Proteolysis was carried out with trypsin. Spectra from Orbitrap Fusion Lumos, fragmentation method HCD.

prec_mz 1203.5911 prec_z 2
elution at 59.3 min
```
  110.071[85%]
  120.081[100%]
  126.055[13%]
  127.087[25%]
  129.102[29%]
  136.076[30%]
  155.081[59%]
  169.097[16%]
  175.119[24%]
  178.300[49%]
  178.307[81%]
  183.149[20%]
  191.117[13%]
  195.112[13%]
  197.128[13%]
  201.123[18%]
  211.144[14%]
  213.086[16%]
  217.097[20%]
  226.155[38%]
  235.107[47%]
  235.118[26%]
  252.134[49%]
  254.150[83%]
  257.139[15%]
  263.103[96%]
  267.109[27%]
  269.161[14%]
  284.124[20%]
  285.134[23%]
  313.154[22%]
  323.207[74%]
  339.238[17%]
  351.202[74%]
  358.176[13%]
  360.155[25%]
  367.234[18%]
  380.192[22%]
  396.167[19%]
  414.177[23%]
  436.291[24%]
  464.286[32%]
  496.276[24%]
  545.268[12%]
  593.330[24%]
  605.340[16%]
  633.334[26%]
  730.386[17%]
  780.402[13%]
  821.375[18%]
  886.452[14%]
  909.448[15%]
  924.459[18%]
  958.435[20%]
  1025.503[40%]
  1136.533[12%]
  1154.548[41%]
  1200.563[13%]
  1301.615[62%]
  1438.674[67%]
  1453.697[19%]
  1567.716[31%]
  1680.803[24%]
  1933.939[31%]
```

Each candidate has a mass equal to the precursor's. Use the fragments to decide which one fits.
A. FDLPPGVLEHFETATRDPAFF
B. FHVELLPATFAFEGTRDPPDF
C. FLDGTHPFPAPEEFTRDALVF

Answer: A

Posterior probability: 99%
Fragment annotation: 110.071 is imm(H) | 120.081 is imm(F) | 235.107 is a2 | 252.134 is int PPG | 254.150 is int PGV | 263.103 is b2 | 284.124 is int DPA | 313.154 is y2 | 351.202 is int PPGV | 358.176 is b3-H2O | 367.234 is int PGVL | 380.192 is int LEH | 396.167 is int EHF-H2O | 414.177 is int EHF | 464.286 is int PPGVL | 496.276 is int PGVLE | 593.330 is int PPGVLE | 633.334 is int PGVLEH | 924.459 is y8 | 1025.503 is y9 | 1136.533 is y10-H2O | 1154.548 is y10 | 1301.615 is y11 | 1438.674 is y12 | 1567.716 is y13 | 1680.803 is y14 | 1933.939 is y17